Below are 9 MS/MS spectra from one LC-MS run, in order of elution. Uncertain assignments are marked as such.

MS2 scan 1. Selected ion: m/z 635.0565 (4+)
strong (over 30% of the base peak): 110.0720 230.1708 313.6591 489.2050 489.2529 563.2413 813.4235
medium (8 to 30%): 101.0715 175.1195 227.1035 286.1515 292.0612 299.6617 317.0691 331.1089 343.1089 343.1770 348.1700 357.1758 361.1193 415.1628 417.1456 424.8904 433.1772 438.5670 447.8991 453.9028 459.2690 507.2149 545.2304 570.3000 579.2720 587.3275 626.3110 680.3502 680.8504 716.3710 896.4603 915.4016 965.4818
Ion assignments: 110.0720: Imm-H; 489.2529: b3; 489.2050: y8-NH3++; 230.1708: tag ion; 313.6591: b4++; 813.4235: y7; 175.1195: y1; 459.2690: y4; 587.3275: y5; 357.1758: b5++; 716.3710: y6; 453.9028: b9+++; 227.1035: internal PE; 680.8504: b9++ 13C; 424.8904: b8+++; 348.1700: b5-H2O++; 626.3110: b4; 896.4603: y8-H3PO4; 915.4016: b7; 286.1515: y2-NH3; 101.0715: Imm-Q; 680.3502: b9++; 570.3000: y5-NH3
What it could be:
#1 (+229.16)-GSDHSSDK(+229.16)SPST(+79.97)PEQGVQR | strong
#2 (+229.16)-GSDHSSDK(+229.16)SPS(+79.97)TPEQGVQR | very weak
The fragments leave the site open.
Explained intensity: 65%; Precursor neutral mass: 2536.197 Da; Stretches of unproven order: G1-D3, S6-D7, P10-T12, G16-Q18

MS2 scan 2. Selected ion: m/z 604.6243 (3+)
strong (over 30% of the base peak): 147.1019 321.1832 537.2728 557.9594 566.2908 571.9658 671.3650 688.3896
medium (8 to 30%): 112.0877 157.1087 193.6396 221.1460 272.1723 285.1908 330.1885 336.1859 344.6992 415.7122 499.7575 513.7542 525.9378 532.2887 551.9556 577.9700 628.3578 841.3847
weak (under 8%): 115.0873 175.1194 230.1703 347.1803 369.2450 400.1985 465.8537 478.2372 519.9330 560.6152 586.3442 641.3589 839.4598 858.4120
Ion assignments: 571.9658: precursor-H3PO4+++; 321.1832: b4-H3PO4++; 671.3650: y5-NH3; 537.2728: y9++; 688.3896: y5; 112.0877: Imm-R-NH3; 336.1859: y5-NH3++; 344.6992: y5++; 193.6396: b1++; 157.1087: y1-H2O; 513.7542: b8-H3PO4++; 272.1723: y2; 858.4120: b6-H3PO4; 478.2372: b7-H3PO4++; 175.1194: y1; 230.1703: tag ion; 641.3589: b4-H3PO4; 839.4598: y7-NH3
What it could be:
#1 (+229.16)-RAS(+79.97)DC(+57.02)GPAPYRPR | very strong
Explained intensity: 48%; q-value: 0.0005; Precursor neutral mass: 1810.851 Da; Stretches of unproven order: A2-D4, C5-A8, P9-R11

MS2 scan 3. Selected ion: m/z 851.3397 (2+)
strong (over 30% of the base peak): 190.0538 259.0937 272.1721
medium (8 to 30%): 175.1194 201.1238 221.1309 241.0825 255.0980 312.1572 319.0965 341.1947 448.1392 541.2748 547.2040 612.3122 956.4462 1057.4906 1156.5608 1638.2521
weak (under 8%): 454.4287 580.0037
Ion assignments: 190.0538: b1; 272.1721: y2; 259.0937: internal EE; 956.4462: y9-H3PO4; 1057.4906: y10-H3PO4; 319.0965: b2; 175.1194: y1; 612.3122: y6-H3PO4; 241.0825: internal EE-H2O; 448.1392: b3; 541.2748: y5-H3PO4; 341.1947: y3-H3PO4; 1156.5608: y11-H3PO4; 255.0980: b2-CH4SO; 201.1238: internal VT; 547.2040: b4
What it could be:
#1 (+42.01)-M(+15.99)EEVTSQEAAES(+79.97)PR | very strong
Explained intensity: 90%; Precursor neutral mass: 1700.665 Da; Stretches of unproven order: T5-S12

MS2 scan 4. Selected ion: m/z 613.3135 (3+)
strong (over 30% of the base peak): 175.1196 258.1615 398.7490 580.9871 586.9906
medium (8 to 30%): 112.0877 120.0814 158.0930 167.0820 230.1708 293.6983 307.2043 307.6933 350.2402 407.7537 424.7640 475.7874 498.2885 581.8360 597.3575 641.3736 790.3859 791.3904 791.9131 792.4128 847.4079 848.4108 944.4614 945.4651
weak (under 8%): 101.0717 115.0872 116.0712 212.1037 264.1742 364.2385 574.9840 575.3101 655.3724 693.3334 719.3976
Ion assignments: 398.7490: b5-H3PO4++; 258.1615: b2++; 175.1196: y1; 944.4614: y8; 120.0814: Imm-F; 597.3575: b3-NH3; 848.4108: y7 13C; 847.4079: y7; 790.3859: y6; 498.2885: b2-NH3; 158.0930: y1-NH3; 112.0877: Imm-R-NH3; 475.7874: b7-H3PO4++; 230.1708: tag ion; 307.6933: b3++; 212.1037: internal PN; 364.2385: b4++; 693.3334: y5; 101.0717: Imm-Q
What it could be:
#1 (+229.16)-ERVIS(+79.97)PGPNFQER | very strong
Explained intensity: 48%; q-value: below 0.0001; Precursor neutral mass: 1836.919 Da; Stretches of unproven order: E1-R2, N9-E12

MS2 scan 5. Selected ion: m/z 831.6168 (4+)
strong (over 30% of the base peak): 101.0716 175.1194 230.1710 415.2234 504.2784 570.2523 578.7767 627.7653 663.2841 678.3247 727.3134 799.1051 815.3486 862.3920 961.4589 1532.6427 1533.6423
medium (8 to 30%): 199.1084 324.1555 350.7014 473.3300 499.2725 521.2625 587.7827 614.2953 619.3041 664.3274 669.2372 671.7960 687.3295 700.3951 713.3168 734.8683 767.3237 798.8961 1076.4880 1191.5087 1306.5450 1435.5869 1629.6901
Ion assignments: 578.7767: b9-H3PO4++; 627.7653: b9++; 678.3247: b11-H3PO4++; 727.3134: b11++; 815.3486: y14++; 101.0716: Imm-Q; 504.2784: y4; 415.2234: b6-H3PO4++; 175.1194: y1; 663.2841: b10++; 230.1710: tag ion; 570.2523: b8++; 961.4589: y8; 862.3920: y7; 1533.6423: y13 13C; 1532.6427: y13; 521.2625: b8-H3PO4++; 614.2953: b10-H3PO4++; 1076.4880: y9; 1629.6901: y14; 798.8961: b13-H3PO4++; 619.3041: y5; 1306.5450: y11; 734.8683: b12-H3PO4++; 1191.5087: y10; 669.2372: internal PPEDDD; 700.3951: b5-H3PO4; 350.7014: b5-H3PO4++; 1435.5869: y12; 324.1555: internal PPE
What it could be:
#1 (+229.16)-T(+79.97)SRGSEPDDAQLQPPEDDDVNEDTVER | weak
#2 (+229.16)-TSRGS(+79.97)EPDDAQLQPPEDDDVNEDTVER | very weak
#3 (+229.16)-TS(+79.97)RGSEPDDAQLQPPEDDDVNEDTVER | very weak
The fragments leave the site open.
Precursor neutral mass: 3322.438 Da

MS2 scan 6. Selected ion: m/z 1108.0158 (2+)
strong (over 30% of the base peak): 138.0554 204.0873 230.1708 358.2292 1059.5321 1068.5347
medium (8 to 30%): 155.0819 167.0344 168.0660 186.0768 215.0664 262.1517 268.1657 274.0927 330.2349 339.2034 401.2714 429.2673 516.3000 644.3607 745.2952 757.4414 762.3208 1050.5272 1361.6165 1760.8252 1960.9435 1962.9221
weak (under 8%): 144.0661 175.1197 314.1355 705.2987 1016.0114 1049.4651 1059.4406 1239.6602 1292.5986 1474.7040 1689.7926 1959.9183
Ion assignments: 230.1708: tag ion; 358.2292: b1; 429.2673: b2; 644.3607: b4; 330.2349: a1; 762.3208: y7; 516.3000: b3; 757.4414: b5; 262.1517: y2; 745.2952: y7-NH3; 401.2714: a2; 1049.4651: y10; 705.2987: y6
What it could be:
#1 (+229.16)-QASQLS(+79.97)LESTVGPC(+57.02)GERS | strong
Explained intensity: 32%; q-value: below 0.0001; Precursor neutral mass: 2214.017 Da; Stretches of unproven order: S6-E8, S9-V11, P13-E16, R17-S18

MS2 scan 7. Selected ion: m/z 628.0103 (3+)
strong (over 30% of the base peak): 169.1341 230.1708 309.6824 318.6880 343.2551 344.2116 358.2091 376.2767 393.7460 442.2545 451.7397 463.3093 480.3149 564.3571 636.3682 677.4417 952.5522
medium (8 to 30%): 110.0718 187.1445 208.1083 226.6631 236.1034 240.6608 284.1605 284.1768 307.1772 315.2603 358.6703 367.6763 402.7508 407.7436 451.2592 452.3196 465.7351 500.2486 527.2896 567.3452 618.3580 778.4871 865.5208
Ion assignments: 564.3571: y3; 636.3682: b4-H3PO4; 480.3149: b2; 463.3093: y2; 230.1708: tag ion; 318.6880: b4-H3PO4++; 376.2767: y1; 343.2551: b1; 677.4417: y4; 952.5522: y7; 367.6763: b4++; 240.6608: b2++; 500.2486: b7-H2O++; 865.5208: y6; 778.4871: y5; 315.2603: a1; 567.3452: b3; 465.7351: b6++; 110.0718: Imm-H; 452.3196: a2; 284.1768: b3++; 358.6703: b4-H2O++; 284.1605: internal PVS
What it could be:
#1 (+229.16)-LHSS(+79.97)PVSSTLTSK(+229.16) | very strong
Explained intensity: 58%; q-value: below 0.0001; Precursor neutral mass: 1881.009 Da; Stretches of unproven order: P5-V6

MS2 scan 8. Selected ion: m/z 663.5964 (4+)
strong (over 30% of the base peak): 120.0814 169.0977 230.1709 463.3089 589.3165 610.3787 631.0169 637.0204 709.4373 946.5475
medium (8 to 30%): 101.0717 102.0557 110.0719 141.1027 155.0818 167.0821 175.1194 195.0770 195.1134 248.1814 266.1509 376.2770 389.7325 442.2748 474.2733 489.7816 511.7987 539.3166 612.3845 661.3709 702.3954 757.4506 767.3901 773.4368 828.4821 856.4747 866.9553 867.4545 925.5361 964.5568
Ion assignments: 230.1709: tag ion; 463.3089: y2; 120.0814: Imm-F; 610.3787: y3; 757.4506: y4; 511.7987: y7++; 376.2770: y1; 266.1509: internal PPA; 474.2733: b5-H3PO4++; 101.0717: Imm-Q; 925.5361: y6; 828.4821: y5
What it could be:
#1 (+229.16)-M(+15.99)GSK(+229.16)S(+79.97)PGNTSQPPAFFSK(+229.16) | moderate
#2 (+229.16)-M(+15.99)GS(+79.97)K(+229.16)SPGNTSQPPAFFSK(+229.16) | very weak
The fragments leave the site open.
Precursor neutral mass: 2650.356 Da

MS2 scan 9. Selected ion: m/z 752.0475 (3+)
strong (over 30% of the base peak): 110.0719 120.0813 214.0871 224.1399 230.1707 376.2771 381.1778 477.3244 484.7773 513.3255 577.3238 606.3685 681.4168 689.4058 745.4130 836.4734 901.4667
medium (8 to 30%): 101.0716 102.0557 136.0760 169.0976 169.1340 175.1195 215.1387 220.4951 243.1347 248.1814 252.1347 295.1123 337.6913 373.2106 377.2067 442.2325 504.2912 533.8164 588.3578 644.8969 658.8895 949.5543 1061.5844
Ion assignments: 477.3244: y2; 577.3238: b3; 745.4130: b5; 230.1707: tag ion; 120.0813: Imm-F; 606.3685: y3; 689.4058: y4-CH4SO; 376.2771: y1; 836.4734: y5-CH4SO; 901.4667: b7-H3PO4; 513.3255: b3-CH4SO; 681.4168: b5-CH4SO; 377.2067: b1; 588.3578: y3-H2O; 949.5543: y6-CH4SO; 102.0557: Imm-E; 295.1123: internal FM(+15.99); 243.1347: internal LE; 215.1387: internal LE-CO; 169.0976: internal PA
What it could be:
#1 (+229.16)-M(+15.99)LSPAS(+79.97)SLELFM(+15.99)ETK(+229.16) | weak
#2 (+229.16)-M(+15.99)LSPASS(+79.97)LELFM(+15.99)ETK(+229.16) | weak
The fragments leave the site open.
Precursor neutral mass: 2253.121 Da

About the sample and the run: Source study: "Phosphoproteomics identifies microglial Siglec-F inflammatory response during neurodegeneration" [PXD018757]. The specimen is from Mus musculus. Proteolytic enzyme: trypsin. The spectra were recorded with HCD fragmentation.